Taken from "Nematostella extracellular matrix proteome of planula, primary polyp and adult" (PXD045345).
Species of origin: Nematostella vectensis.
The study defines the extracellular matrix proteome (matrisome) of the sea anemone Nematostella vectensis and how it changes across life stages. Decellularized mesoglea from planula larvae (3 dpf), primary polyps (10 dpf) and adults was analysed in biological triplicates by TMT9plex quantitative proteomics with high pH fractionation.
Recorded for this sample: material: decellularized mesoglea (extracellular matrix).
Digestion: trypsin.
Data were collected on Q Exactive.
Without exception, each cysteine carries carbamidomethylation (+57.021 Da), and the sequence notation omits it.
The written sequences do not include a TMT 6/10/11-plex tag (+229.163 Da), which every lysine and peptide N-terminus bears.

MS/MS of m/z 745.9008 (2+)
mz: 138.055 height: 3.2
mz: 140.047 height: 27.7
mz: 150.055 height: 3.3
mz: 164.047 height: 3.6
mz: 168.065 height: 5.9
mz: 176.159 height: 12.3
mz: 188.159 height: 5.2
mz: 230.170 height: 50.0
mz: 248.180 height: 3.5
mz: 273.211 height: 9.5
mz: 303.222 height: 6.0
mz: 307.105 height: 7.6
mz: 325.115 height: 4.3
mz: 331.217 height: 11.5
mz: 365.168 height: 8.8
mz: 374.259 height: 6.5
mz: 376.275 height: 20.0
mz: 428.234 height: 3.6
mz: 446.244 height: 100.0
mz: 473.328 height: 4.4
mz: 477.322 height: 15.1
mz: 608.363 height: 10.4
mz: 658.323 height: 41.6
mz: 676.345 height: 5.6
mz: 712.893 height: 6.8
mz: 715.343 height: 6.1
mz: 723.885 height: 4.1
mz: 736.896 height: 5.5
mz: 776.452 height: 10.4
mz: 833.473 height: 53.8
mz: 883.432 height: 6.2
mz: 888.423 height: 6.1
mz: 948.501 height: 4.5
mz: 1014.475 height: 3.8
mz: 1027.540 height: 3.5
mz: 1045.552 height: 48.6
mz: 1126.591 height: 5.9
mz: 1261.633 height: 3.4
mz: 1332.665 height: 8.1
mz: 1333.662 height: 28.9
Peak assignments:
mz,ion
230.17,cleaved tag
303.22,a1
331.22,b1
376.28,y1
428.23,b2-H2O
446.24,b2
477.32,y2
608.36,y3
658.32,b4
715.34,b5
736.90,precursor-H2O^2
776.45,y5
833.47,y6
883.43,b7
948.50,y7
1014.48,b8
1027.54,y8-H2O
1045.55,y8
Top candidate: TDPDGPAMTK
Assignment confidence: near certain
Share of listed intensity explained: 70% | Cleavages seen: 8 of 9 | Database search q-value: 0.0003 | Taxon: Nematostella vectensis | Measured neutral mass: 1489.787 Da | Order not fixed by the main ion series: P6-A7